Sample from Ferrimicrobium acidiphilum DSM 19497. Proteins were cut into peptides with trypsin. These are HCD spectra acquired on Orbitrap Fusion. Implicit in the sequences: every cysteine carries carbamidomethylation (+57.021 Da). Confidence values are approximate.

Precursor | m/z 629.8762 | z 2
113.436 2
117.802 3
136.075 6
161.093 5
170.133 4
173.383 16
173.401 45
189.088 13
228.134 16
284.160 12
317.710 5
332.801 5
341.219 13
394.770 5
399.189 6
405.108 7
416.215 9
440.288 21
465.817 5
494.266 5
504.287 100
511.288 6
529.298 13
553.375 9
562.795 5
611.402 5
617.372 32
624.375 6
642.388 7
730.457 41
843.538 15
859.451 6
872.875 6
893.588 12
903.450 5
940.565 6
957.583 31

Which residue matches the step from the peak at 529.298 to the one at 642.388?
The separation is 113.090, consistent with leucine or isoleucine (L/I) at residue mass 113.084.

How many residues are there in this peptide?
Peptide length = 11 residues.

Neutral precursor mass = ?
A neutral mass of 1257.738 Da follows from (m/z − 1.00728) × 2.

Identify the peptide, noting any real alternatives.
STINLLIPM[Oxidation]LK [99%]

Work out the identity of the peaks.
161.09 (a2) | 189.09 (b2) | 228.13 (int IN) | 284.16 (b3-H2O) | 341.22 (int INL) | 399.19 (b4-NH3) | 416.22 (b4) | 440.29 (y4-CH4SO) | 504.29 (y4) | 511.29 (b5-H2O) | 529.30 (b5) | 553.38 (y5-CH4SO) | 617.37 (y5) | 624.38 (b6-H2O) | 642.39 (b6) | 730.46 (y6) | 843.54 (y7) | 893.59 (y8-CH4SO) | 940.57 (y8-NH3) | 957.58 (y8)

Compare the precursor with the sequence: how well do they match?
Against the calculated m/z of 629.8756, the error is +1.0 ppm.

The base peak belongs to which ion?
The identity of the m/z 504.287 peak is y4: the last 4 residues (PMLK), charge 1+.